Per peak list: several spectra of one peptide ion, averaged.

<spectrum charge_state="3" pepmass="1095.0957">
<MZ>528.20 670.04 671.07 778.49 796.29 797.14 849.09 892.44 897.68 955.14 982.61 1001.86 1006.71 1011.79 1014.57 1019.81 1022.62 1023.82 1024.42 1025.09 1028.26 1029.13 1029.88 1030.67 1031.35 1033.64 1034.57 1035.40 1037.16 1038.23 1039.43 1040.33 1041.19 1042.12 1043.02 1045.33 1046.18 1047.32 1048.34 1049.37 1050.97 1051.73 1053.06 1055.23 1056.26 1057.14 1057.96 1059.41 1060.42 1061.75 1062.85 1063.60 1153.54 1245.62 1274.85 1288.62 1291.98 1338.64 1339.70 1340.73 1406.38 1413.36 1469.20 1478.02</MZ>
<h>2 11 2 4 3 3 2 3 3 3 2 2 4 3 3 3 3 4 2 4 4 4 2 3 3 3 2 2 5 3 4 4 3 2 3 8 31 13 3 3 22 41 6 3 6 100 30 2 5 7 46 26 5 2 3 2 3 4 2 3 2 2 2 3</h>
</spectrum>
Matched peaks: 528.20 [y4+]; 778.49 [y6+]; 892.44 [y7+]; 1153.54 [y9+]; 1338.64 [y12+]; 670.04 [y12++]; 1030.67 [b19++]; 1057.14 [b20-H2O++]; 1062.85 [precursor-H3PO4+++]; 1339.70 [y12+ isotope]
Top candidate: SKEEMSNNNNNNNSS(ph)SNGGAFNNSYHESR (0.25); SKEEMSNNNNNNNS(ph)SSNGGAFNNSYHESR (0.25); SKEEMSNNNNNNNSSS(ph)NGGAFNNSYHESR (0.15); SKEEMS(ph)NNNNNNNSSSNGGAFNNSYHESR (0.10); something unlisted (0.25)

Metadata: The specimen is from Plasmodium falciparum. The data were collected using CID fragmentation. MS2 resolution: low (0.5 m/z tolerance).